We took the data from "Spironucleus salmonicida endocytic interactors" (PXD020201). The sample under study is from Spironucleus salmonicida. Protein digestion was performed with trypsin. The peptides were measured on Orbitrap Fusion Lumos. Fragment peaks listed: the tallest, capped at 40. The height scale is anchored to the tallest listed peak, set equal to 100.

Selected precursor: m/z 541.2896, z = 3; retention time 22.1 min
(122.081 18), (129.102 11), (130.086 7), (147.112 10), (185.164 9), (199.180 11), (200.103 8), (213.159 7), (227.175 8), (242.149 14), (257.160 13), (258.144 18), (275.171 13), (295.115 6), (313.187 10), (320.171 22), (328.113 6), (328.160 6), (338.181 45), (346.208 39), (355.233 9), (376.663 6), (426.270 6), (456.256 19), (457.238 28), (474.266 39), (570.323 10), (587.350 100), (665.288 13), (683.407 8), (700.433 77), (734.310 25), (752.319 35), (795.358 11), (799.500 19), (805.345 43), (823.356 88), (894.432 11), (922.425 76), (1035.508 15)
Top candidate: SIHPDDSAVILQAQK
Conf.: 99%
Mods: none
Molecular formula: C70H116N20O24
Calculated monoisotopic mass: 1620.8471 Da
Bond coverage: 10 of 14
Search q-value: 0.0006
Neutral mass: 1620.847 Da
Order taken from the database: S1-H3, P4-D6
Interpreted peaks: 147.11: y1, 275.17: y2, 346.21: y3, 474.27: y4, 587.35: y5, 700.43: y6, 799.50: y7, 338.18: b3, 665.29: b6, 752.32: b7, 376.66: b7^2, 823.36: b8, 922.43: b9, 1035.51: b10, 129.10: y1-H2O, 130.09: y1-NH3, 257.16: y2-H2O, 258.14: y2-NH3, 456.26: y4-H2O, 457.24: y4-NH3, 570.32: y5-NH3, 683.41: y6-NH3, 320.17: b3-H2O, 734.31: b7-H2O, 805.35: b8-H2O, 795.36: a8, 894.43: a9, 185.16: VI-CO internal, 199.18: IL-CO internal, 200.10: QA internal, 213.16: VI internal, 227.18: IL internal, 242.15: LQ internal, 313.19: LQA internal, 328.11: PDD internal, 328.16: QAQ internal, 355.23: ILQ internal, 426.27: ILQA internal